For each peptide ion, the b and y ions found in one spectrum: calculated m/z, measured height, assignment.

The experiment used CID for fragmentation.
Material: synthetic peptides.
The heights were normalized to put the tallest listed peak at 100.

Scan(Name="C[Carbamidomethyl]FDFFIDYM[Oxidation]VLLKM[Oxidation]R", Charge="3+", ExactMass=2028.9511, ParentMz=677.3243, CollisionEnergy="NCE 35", m_z=[225.628, 282.170, 308.106, 322.154, 388.247, 423.133, 450.249, 461.764, 543.296, 563.333, 570.202, 600.809, 657.351, 676.417, 717.270, 730.886, 775.486, 804.420, 830.354, 861.933, 922.521, 928.427, 935.468, 945.381, 1085.585, 1108.444, 1255.480, 1354.548, 1580.716], int=[1, 1, 5, 1, 1, 10, 1, 1, 7, 4, 5, 7, 20, 1, 4, 40, 1, 26, 18, 100, 1, 2, 4, 2, 1, 1, 1, 1, 1], ion=["y3++", "y4++", "b2", "y2", "y6++", "b3", "y3", "y7++", "y8++", "y4", "b4", "y9++", "y10++", "y5", "b5", "y11++", "y6", "y12++", "b6", "y13++", "y7", "b14++", "y14++", "b7", "y8", "b8", "b9", "b10", "b12"])

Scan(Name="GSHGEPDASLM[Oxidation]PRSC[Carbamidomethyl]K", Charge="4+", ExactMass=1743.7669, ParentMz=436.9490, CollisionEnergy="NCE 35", m_z=[145.061, 147.113, 154.075, 170.074, 216.448, 234.596, 265.460, 275.642, 282.120, 283.122, 303.154, 307.143, 324.168, 332.165, 339.141, 340.635, 355.844, 376.154, 397.686, 419.670, 426.537, 451.207, 454.228, 468.184, 469.552, 476.212, 480.217, 488.559, 497.744, 533.263, 533.561, 534.245, 549.730, 550.277, 563.256, 565.237, 590.776, 598.256, 639.302, 647.329, 676.307, 680.263, 703.824, 719.823, 732.334, 751.301, 794.365, 838.333, 951.417], int=[1, 1, 1, 1, 1, 2, 1, 1, 1, 12, 5, 1, 8, 14, 2, 47, 22, 47, 12, 11, 37, 1, 100, 22, 6, 2, 1, 1, 88, 75, 75, 13, 2, 2, 2, 1, 11, 1, 2, 1, 1, 9, 1, 1, 1, 2, 1, 1, 1], ion=["b2", "y1", "y2++", "b4++", "y5+++", "b5++", "y6+++", "y4++", "b3", "b6++", "y7+++", "y2", "y5++", "y8+++", "b4", "b7++", "y9+++", "b8++", "y6++", "b9++", "y11+++", "b13+++", "y7++", "b5", "y12+++", "b10++", "b14+++", "y13+++", "y8++", "y9++", "b15+++", "y14+++", "b11++", "y4", "y15+++", "b6", "y10++", "b12++", "y11++", "y5", "b13++", "b7", "y12++", "b14++", "y13++", "b8", "y6", "b9", "b10"])

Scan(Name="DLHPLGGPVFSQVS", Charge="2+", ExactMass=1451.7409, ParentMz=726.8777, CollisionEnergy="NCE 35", m_z=[205.118, 229.118, 333.177, 366.177, 394.208, 420.209, 463.230, 517.277, 560.793, 567.277, 576.314, 612.822, 624.822, 633.336, 666.346, 669.364, 674.356, 690.357, 763.398, 787.410, 820.420, 877.441, 886.478, 990.525, 1033.547, 1087.578, 1120.579, 1224.637, 1248.637, 1337.721, 1347.706], int=[1, 1, 1, 1, 1, 2, 1, 3, 4, 4, 2, 1, 21, 1, 3, 1, 100, 3, 1, 1, 1, 2, 11, 1, 10, 2, 2, 1, 5, 1, 1], ion=["y2", "b2", "y3", "b3", "b8++", "y4", "b4", "b10++", "b11++", "y5", "b5", "y12++", "b12++", "b6", "y6", "y13++", "b13++", "b7", "y7", "b8", "y8", "y9", "b9", "y10", "b10", "y11", "b11", "y12", "b12", "y13", "b13"])

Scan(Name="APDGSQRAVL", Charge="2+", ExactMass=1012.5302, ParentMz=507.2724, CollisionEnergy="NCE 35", m_z=[169.097, 231.170, 284.124, 293.687, 302.207, 337.203, 341.146, 356.672, 392.191, 423.227, 428.178, 441.725, 458.309, 471.754, 556.236, 586.367, 673.399, 712.337, 730.421, 783.374, 845.448, 882.443, 942.500], int=[2, 3, 6, 1, 1, 1, 2, 7, 22, 2, 55, 100, 3, 54, 1, 5, 4, 4, 10, 11, 14, 7, 1], ion=["b2", "y2", "b3", "y5++", "y3", "y6++", "b4", "b7++", "b8++", "y8++", "b5", "b9++", "y4", "y9++", "b6", "y5", "y6", "b7", "y7", "b8", "y8", "b9", "y9"])

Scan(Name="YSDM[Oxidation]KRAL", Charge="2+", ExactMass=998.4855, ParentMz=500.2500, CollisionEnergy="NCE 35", m_z=[203.139, 244.171, 251.103, 317.689, 321.134, 359.240, 366.130, 375.202, 399.184, 418.718, 434.703, 487.335, 513.165, 634.370, 641.260, 749.397, 797.361, 836.429, 868.398], int=[3, 1, 18, 44, 1, 31, 28, 76, 19, 100, 41, 26, 5, 49, 5, 36, 4, 9, 1], ion=["y2", "y4++", "b2", "y5++", "b5++", "y3", "b3", "y6++", "b6++", "y7++", "b7++", "y4", "b4", "y5", "b5", "y6", "b6", "y7", "b7"])

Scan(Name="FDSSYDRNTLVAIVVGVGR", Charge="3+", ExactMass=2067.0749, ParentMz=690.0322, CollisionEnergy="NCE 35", m_z=[232.140, 244.153, 263.103, 293.687, 331.209, 350.135, 350.229, 385.748, 388.230, 435.282, 436.183, 437.167, 487.299, 491.824, 493.204, 542.348, 586.367, 599.369, 600.230, 600.270, 649.804, 677.420, 699.451, 715.257, 734.933, 741.865, 770.488, 791.399, 816.465, 840.933, 859.981, 869.444, 869.557, 871.358, 903.497, 918.978, 947.489, 961.010, 982.641, 1083.688, 1086.449, 1197.731, 1199.533, 1298.601, 1353.833, 1369.638, 1482.722, 1581.791], int=[9, 5, 2, 2, 23, 4, 4, 3, 87, 6, 4, 3, 57, 2, 2, 6, 54, 7, 21, 21, 18, 35, 16, 11, 11, 29, 29, 90, 9, 100, 7, 63, 63, 8, 23, 33, 7, 3, 3, 1, 3, 1, 4, 2, 1, 2, 1, 1], ion=["y2", "y5++", "b2", "y6++", "y3", "b3", "y7++", "y8++", "y4", "y9++", "b7++", "b4", "y5", "y10++", "b8++", "y11++", "y6", "y12++", "b5", "b10++", "b11++", "y13++", "y7", "b6", "y14++", "b13++", "y8", "b14++", "y15++", "b15++", "y16++", "b16++", "y9", "b7", "y17++", "b17++", "b18++", "y18++", "y10", "y11", "b9", "y12", "b10", "b11", "y13", "b12", "b13", "b14"])

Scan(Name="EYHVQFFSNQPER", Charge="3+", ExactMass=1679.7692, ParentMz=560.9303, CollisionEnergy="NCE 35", m_z=[175.119, 201.111, 215.590, 265.124, 265.140, 293.113, 304.162, 322.162, 329.153, 365.678, 401.214, 430.172, 439.212, 476.222, 512.746, 519.738, 529.241, 529.273, 576.759, 576.775, 626.309, 640.788, 643.316, 657.299, 689.315, 694.839, 730.348, 753.836, 776.371, 804.367, 877.416, 951.436, 1024.485, 1038.468, 1152.511, 1152.543, 1280.569], int=[4, 5, 1, 3, 3, 1, 5, 6, 1, 12, 100, 8, 13, 22, 15, 12, 24, 24, 13, 13, 13, 93, 20, 9, 2, 5, 43, 5, 3, 13, 6, 10, 3, 5, 1, 1, 2], ion=["y1", "y3++", "b3++", "b4++", "y4++", "b2", "y2", "y5++", "b5++", "y6++", "y3", "b3", "y7++", "b7++", "y8++", "b8++", "b4", "y4", "b9++", "y9++", "y10++", "b10++", "y5", "b5", "b11++", "y11++", "y6", "b12++", "y12++", "b6", "y7", "b7", "y8", "b8", "b9", "y9", "b10"])